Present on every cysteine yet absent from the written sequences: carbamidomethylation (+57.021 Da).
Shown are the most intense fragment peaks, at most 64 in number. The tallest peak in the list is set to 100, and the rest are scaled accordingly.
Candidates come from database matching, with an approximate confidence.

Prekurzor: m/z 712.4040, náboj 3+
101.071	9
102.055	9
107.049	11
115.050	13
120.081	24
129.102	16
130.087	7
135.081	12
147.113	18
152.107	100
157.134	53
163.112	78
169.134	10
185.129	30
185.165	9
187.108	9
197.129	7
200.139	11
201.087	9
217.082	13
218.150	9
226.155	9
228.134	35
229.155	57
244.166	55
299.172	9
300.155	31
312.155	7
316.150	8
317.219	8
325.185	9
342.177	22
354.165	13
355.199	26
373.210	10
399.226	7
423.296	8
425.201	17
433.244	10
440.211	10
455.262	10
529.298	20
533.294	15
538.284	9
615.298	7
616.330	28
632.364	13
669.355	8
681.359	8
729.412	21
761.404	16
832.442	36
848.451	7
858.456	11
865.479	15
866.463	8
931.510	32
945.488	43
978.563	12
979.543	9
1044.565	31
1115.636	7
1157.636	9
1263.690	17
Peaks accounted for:
147.113,y1
244.166,y2
373.210,y3
187.108,y3++
529.298,y5
616.330,y6
729.412,y7
858.456,y8
945.488,y9
1044.565,y10
1157.636,y11
185.129,b2
300.155,b3
399.226,b4
669.355,b7
865.479,b8
433.244,b8++
978.563,b9
129.102,y1-H2O
130.087,y1-NH3
226.155,y2-H2O
355.199,y3-H2O
848.451,b8-NH3
157.134,a2
316.150,int. VSE
423.296,int. K[+68.0262]LL
102.055,imm. E
ID: AIDVNGVK[+68.0262]LLVSELSGVEPK
Est. probability: 99%
Formula: C96H163N23O31; Mass error: +0.8 ppm; Bonds covered: 15 of 19; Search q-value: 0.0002; Species: Escherichia coli; Measured neutral mass: 2134.190 Da; Residues whose order the peaks leave open: A1-I2, N5-V7, G16-V17

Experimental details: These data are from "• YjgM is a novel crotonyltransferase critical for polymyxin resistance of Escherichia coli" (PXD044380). Sample organism: Escherichia coli. Conditions of this sample: material: whole-cell protein; genotype: wild type; extract: crotonyl-lysine peptide enrichment. The enzyme used for digestion was trypsin. Fragment spectra were generated by HCD and measured on Q Exactive.